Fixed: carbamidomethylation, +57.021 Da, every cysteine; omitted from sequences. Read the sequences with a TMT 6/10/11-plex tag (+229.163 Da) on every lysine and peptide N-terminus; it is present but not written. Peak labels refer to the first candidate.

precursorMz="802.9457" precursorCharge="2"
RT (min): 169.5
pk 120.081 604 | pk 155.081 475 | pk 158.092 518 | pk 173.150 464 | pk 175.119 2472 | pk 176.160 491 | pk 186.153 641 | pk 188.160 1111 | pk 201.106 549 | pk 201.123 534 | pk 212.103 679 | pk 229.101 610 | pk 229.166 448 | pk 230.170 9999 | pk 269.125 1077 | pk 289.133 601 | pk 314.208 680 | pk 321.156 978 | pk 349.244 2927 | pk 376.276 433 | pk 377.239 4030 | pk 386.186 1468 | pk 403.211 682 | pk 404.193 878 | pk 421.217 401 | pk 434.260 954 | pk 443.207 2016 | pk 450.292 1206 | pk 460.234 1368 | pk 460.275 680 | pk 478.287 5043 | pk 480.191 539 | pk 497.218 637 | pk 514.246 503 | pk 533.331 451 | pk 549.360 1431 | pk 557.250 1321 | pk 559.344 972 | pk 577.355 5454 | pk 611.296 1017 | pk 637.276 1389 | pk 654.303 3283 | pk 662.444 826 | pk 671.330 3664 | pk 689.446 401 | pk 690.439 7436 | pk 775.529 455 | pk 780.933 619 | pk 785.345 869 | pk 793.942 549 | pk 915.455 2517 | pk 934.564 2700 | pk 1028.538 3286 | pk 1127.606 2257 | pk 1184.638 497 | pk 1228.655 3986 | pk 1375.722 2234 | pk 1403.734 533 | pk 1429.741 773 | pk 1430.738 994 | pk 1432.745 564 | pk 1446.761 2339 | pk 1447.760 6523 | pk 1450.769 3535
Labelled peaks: 120.081 F immonium | 155.081 GP internal | 158.092 y1-NH3 | 175.119 y1 | 201.106 MP-CO internal | 201.123 TV internal | 212.103 PN internal | 229.101 MP internal | 230.170 whole tag | 269.125 PNG internal | 289.133 y2-NH3 | 314.208 TVL internal | 349.244 a1 | 377.239 b1 | 386.186 y3-NH3 | 403.211 y3 | 443.207 y4-NH3 | 450.292 a2 | 460.234 y4 | 460.275 b2-H2O | 478.287 b2 | 497.218 PNGPM internal | 549.360 a3 | 557.250 y5-NH3 | 559.344 b3-H2O | 577.355 b3 | 654.303 y6-NH3 | 662.444 a4 | 671.330 y6 | 690.439 b4 | 785.345 y7-NH3 | 793.942 prec-H2O 2+ | 915.455 y8 | 934.564 b6 | 1028.538 y9 | 1127.606 y10 | 1228.655 y11
Leading candidate: FTVLLMPNGPMR
Reliability: almost certain, 99%
Modified residues: only the fixed ones | Formula: C70[13C]4H122N17[15N]O17S2 | Calculated mass: 1603.8781 Da | Error: -0.8 ppm | Matched intensity: 72% | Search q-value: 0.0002 | Species: Homo sapiens | Neutral mass: 1603.877 Da

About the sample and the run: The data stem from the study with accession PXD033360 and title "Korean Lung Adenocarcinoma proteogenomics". Organism(s): Homo sapiens. Cryo-pulverized tissue lysed in 8 M urea, reduced, alkylated, LysC/trypsin digested, TMT 10-plex labelled, high-pH reversed-phase fractionated (24 fractions), nanoLC C18 50 cm, 180 min gradient, Q Exactive DDA HCD. Recorded for this sample: material: lung tissue; clinical group: never-smoker lung adenocarcinoma without EGFR or ALK alteration; extract: tryptic peptides, high-pH reversed-phase fraction, global proteome; fraction: 10. Proteolysis was carried out with trypsin. Note that the data were acquired on Q Exactive with HCD fragmentation.